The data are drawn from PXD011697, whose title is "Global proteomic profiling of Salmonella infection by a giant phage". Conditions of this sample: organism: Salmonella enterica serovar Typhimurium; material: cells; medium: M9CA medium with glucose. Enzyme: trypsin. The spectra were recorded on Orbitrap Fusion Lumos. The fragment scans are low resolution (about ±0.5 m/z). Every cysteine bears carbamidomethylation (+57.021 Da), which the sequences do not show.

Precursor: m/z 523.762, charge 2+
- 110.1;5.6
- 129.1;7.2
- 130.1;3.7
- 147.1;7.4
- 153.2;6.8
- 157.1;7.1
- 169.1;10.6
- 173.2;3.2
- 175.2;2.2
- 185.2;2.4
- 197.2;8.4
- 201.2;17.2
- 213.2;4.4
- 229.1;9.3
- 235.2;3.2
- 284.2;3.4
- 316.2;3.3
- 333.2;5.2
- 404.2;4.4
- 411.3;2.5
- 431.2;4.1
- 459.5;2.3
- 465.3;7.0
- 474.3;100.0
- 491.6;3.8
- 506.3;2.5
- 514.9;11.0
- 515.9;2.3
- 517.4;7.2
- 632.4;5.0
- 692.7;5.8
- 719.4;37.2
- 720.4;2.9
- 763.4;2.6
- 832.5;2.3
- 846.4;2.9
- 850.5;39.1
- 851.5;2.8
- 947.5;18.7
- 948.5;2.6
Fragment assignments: 147.1 is y1 +K; 333.2 is y3 +GE; 404.2 is y4 +A; 517.4 is y5 +L; 632.4 is y6 +D; 719.4 is y7 +S; 850.5 is y8 +M; 947.5 is y9 +P; 474.3 is y9(2+); 197.2 is b2 +VP; 129.1 is y1-18; 316.2 is y3-17; 832.5 is y8-18; 169.1 is a2; 514.9 is precursor-18(2+); 720.4 is y7+i; 851.5 is y8+i; 948.5 is y9+i
Possible sequences:
  VPMSDLAGEK (secure, 99%)
Modifications: none
Calculated monoisotopic mass: 1045.5114 Da
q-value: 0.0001
Precursor neutral mass: 1045.509 Da
Stretches of unproven order: G8-E9